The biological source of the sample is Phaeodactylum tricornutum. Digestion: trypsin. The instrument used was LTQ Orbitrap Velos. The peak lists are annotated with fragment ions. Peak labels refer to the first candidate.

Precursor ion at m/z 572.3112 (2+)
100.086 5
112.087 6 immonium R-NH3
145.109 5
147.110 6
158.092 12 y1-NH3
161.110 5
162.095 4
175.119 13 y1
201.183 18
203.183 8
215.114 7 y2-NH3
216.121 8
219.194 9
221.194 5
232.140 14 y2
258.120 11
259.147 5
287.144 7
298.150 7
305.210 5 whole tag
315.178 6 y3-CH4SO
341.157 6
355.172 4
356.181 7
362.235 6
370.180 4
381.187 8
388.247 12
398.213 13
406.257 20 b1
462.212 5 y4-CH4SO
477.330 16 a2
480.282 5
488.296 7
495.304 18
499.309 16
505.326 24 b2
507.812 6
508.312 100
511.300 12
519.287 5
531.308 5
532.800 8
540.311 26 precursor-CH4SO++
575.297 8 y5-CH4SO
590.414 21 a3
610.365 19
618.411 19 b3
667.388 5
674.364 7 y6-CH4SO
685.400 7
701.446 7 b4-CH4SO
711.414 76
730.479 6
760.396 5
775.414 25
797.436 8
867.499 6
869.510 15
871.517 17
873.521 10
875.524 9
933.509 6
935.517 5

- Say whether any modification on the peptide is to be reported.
  Yes. On the peptide: an iTRAQ 8-plex tag on the N-terminus, oxidation on M4 and oxidation on M5.

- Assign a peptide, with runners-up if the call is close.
  [iTRAQ8plex]-TVIM[Oxidation]M[Oxidation]GR
Estimated probability: 99%